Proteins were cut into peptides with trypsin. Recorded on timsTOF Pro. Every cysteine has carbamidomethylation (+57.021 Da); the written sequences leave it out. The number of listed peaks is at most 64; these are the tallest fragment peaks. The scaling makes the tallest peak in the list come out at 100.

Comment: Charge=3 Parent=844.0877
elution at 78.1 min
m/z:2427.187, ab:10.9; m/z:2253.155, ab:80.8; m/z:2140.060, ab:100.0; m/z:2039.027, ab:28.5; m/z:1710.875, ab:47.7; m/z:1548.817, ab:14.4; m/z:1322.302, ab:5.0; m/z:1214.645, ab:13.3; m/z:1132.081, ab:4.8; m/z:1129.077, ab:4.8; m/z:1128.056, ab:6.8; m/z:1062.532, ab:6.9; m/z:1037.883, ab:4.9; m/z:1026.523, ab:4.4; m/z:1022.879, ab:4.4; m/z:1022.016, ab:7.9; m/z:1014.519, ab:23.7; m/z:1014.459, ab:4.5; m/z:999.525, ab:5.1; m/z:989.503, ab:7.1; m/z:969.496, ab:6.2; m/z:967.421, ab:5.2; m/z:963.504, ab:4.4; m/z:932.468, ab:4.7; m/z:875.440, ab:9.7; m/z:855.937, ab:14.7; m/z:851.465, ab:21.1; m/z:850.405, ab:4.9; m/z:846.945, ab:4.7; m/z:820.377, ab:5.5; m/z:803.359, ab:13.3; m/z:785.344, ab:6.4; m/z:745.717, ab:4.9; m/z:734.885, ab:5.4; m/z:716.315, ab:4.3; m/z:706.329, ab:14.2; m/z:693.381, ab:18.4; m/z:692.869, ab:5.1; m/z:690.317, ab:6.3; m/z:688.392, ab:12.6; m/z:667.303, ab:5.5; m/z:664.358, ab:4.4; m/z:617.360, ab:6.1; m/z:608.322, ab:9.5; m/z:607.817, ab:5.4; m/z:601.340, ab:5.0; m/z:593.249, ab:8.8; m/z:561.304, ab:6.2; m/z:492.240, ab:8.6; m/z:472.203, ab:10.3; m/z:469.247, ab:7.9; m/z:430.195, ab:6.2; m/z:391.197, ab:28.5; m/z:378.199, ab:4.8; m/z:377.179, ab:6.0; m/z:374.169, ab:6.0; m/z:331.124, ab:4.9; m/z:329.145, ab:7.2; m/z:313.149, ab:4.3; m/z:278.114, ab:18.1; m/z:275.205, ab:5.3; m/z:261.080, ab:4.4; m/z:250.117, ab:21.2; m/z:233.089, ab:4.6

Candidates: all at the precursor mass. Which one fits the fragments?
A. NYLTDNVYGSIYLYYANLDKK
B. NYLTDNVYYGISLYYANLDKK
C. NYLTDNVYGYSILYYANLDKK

Result: B, NYLTDNVYYGISLYYANLDKK.

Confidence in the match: confident
Identified fragments: 2140.060 -> y18, 2253.155 -> y19, 1710.875 -> y14, 391.197 -> b3, 2039.027 -> y17, 1014.519 -> y8, 250.117 -> a2, 851.465 -> y7, 278.114 -> b2, 855.937 -> y14 2+, 803.359 -> b7-NH3, 1214.645 -> y10, 688.392 -> y6, 492.240 -> b4, 329.145 -> int DNV, 617.360 -> y5, 374.169 -> b3-NH3, 377.179 -> int NVY, 820.377 -> b7, 607.817 -> y10 2+, 275.205 -> y2, 692.869 -> y12 2+, 331.124 -> int TDN, 378.199 -> int YLT, 846.945 -> y14-H2O 2+, 664.358 -> y11 2+